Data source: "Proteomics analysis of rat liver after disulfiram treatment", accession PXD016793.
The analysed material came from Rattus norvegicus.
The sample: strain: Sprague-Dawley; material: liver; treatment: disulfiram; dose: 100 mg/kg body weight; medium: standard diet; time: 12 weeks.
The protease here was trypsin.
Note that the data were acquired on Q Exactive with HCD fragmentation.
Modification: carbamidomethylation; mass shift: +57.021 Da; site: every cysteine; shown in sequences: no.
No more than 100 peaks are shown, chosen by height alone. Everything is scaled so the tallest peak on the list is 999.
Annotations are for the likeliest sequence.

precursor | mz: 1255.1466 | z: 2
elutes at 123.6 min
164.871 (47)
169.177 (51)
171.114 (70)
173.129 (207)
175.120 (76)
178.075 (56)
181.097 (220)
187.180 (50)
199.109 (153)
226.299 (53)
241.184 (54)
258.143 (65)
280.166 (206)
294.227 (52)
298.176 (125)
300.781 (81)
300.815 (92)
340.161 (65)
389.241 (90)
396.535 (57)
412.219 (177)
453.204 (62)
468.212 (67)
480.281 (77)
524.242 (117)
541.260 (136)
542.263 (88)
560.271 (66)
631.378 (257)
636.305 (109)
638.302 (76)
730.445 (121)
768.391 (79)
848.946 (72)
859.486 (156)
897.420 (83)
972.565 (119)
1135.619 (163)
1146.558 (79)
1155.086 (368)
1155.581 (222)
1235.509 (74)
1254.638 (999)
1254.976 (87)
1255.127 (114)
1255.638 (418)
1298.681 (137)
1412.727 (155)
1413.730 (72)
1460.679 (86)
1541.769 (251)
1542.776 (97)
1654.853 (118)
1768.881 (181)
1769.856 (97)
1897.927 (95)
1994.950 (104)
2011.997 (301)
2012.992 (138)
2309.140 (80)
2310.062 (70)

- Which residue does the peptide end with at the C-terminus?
  K, that is, lysine.

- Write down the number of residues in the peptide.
  21 residues in total.

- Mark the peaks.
  389.24 (y(3)) | 631.38 (y(5)) | 730.45 (y(6)) | 859.49 (y(7)) | 972.57 (y(8)) | 1135.62 (y(9)) | 1298.68 (y(10)) | 1412.73 (y(11)) | 1541.77 (y(12)) | 1654.85 (y(13)) | 1768.88 (y(14)) | 1897.93 (y(15)) | 2012.00 (y(16)) | 2309.14 (y(19)) | 1155.09 (y(19)++) | 298.18 (b(3)) | 258.14 (y(2)-H2O) | 1994.95 (y(16)-NH3) | 1146.56 (y(19)-NH3++) | 280.17 (b(3)-H2O) | 480.28 (b(5)-H2O) | 173.13 (a(2)) | 1255.13 (prec++) | 412.22 (internal PTVN) | 541.26 (internal PTVNE) | 542.26 (internal PTVNE M+1) | 1155.58 (y(19)++ M+1) | 1413.73 (y(11) M+1) | 1542.78 (y(12) M+1) | 2012.99 (y(16) M+1)

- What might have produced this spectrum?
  {"SIPTVNENLENYYLEVNKLEK": "99%"}

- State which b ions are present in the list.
  b3.

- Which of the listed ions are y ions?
  y3, y5, y6, y7, y8, y9, y10, y11, y12, y13, y14, y15, y16 and y19.